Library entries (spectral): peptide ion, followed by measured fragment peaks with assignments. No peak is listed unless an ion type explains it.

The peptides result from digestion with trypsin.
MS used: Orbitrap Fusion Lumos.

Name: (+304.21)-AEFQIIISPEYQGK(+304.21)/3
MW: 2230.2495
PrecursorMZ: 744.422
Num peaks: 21
227.102 18 int. PE
276.133 7 int. FQ
305.214 10 intact tag
314.133 9 int. SPE
390.165 7 int. PEY
411.261 7 int. IISP
451.319 36 y1
505.293 36 b2
508.340 52 y2
513.282 11 y6++
619.376 9 y3-NH3
636.398 24 y3
652.362 23 b3
752.423 7 a4
780.418 100 b4
799.462 17 y4
893.501 65 b5
928.505 9 y5
1006.583 23 b6
1025.556 28 y6
1112.580 12 y7
Estimated confidence: 0.99

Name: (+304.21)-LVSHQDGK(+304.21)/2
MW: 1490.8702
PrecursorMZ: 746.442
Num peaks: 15
305.215 26 intact tag
390.303 26 a1
418.298 100 b1
489.372 17 a2
508.343 73 y2
517.367 42 b2
604.398 30 b3
623.370 31 y3
741.460 24 b4
751.425 31 y4
869.515 14 b5
888.489 25 y5
975.519 18 y6
984.538 27 b6
1074.583 21 y7
Estimated confidence: 0.99

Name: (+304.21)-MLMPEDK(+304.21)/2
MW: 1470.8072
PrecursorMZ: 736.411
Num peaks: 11
305.214 40 intact tag
408.262 14 a1
436.254 41 b1
451.319 100 y1
549.338 36 b2
566.348 12 y2
680.379 50 b3
792.441 59 y4
923.487 11 y5
1021.502 11 b6
1036.566 12 y6
Estimated confidence: 0.98

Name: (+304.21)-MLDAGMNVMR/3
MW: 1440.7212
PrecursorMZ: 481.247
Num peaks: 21
175.119 15 y1
289.132 12 y2-NH3
303.111 8 int. GMN
305.214 15 intact tag
306.159 19 y2
405.227 19 y3
408.260 13 a1
436.255 79 b1
502.243 12 y4-NH3
519.270 68 y4
549.339 26 b2
650.310 21 y5
664.365 100 b3
690.303 5 y6-NH3
707.331 48 y6
735.401 11 b4
764.433 6 a5
774.413 10 b5-H2O
778.368 15 y7
792.424 32 b5
893.395 8 y8
Estimated confidence: 0.99

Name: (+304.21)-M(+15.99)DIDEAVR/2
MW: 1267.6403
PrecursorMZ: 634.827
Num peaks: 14
175.119 10 y1
305.215 4 intact tag
345.225 7 y3
474.267 20 y4
503.280 5 b2-CH4SO
602.828 100 p-CH4SO++
702.377 15 y6
731.388 8 b4-CH4SO
795.388 3 b4
817.400 3 y7
860.436 6 b5-CH4SO
924.432 3 b5
931.474 5 b6-CH4SO
995.470 3 b6
Estimated confidence: 0.99

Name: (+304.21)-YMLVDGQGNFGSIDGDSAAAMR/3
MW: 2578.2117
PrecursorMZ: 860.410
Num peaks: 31
120.080 11 immonium F
173.056 5 int. DG
175.118 9 y1
301.113 6 int. DGQ
306.159 6 y2
319.139 4 int. GNF
377.195 9 y3
448.232 9 y4
468.277 28 b1
519.271 7 y5
599.318 56 b2
606.301 47 y6
684.407 8 a3
712.401 100 b3
721.327 5 y7
778.349 53 y8
783.472 4 a4
811.470 60 b4
893.376 62 y9
926.496 40 b5
983.519 13 b6
1006.459 28 y10
1093.490 22 y11
1111.576 11 b7
1132.502 6 y12-H2O
1150.512 56 y12
1168.600 7 b8
1282.642 5 b9
1297.584 13 y13
1411.614 5 y14
1468.637 6 y15
Estimated confidence: 0.99